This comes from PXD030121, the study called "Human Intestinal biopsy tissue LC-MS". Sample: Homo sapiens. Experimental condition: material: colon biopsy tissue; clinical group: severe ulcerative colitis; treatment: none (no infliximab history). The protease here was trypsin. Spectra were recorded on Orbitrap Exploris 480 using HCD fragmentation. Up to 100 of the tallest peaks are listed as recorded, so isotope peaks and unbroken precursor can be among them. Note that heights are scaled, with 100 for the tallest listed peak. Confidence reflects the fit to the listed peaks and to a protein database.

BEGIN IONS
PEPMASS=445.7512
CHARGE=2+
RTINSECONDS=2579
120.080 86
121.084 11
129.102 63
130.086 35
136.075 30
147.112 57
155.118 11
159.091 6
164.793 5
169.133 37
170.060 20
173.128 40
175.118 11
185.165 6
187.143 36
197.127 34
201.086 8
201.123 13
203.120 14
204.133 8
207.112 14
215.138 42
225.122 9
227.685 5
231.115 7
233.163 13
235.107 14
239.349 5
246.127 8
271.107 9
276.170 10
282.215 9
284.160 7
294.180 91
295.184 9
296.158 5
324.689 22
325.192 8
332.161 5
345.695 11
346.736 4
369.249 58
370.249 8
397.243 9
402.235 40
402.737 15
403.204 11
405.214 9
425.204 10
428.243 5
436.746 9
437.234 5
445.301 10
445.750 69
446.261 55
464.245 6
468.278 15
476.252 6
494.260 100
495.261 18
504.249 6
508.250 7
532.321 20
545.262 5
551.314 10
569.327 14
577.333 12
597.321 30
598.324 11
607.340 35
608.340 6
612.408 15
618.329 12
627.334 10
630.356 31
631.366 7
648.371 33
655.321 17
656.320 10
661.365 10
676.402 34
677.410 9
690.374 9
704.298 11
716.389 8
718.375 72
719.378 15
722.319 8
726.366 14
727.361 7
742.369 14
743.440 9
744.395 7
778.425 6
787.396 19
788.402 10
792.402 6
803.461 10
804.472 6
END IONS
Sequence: SLT[-18.0106]IAEFK
Probability correct: 90%
Alternatives: n/a
Mods: dehydration on T3; Formula: C42H67N9O12; Precursor error: -3.4 ppm; Explained intensity: 49%; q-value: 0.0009; Protein's organism: Homo sapiens; Neutral mass: 889.488 Da
Interpreted peaks: 120.08 (Imm-F) | 121.08 (Imm-F+i) | 129.10 (y1-H2O) | 130.09 (y1-NH3) | 147.11 (y1) | 173.13 (a2) | 201.12 (b2) | 276.17 (y2-H2O) | 284.16 (b3) | 294.18 (y2) | 295.18 (y2+i) | 345.70 (y6²⁺) | 369.25 (a4) | 370.25 (a4+i) | 397.24 (b4) | 402.24 (y7²⁺) | 402.74 (y7²⁺+i) | 405.21 (y3-H2O) | 436.75 (precursor-H2O²⁺) | 437.23 (precursor-NH3²⁺) | 445.75 (precursor²⁺) | 468.28 (b5) | 476.25 (y4-H2O) | 494.26 (y4) | 495.26 (y4+i) | 569.33 (a6) | 597.32 (b6) | 598.32 (b6+i) | 607.34 (y5) | 608.34 (y5+i) | 690.37 (y6) | 716.39 (a7) | 744.40 (b7) | 803.46 (y7)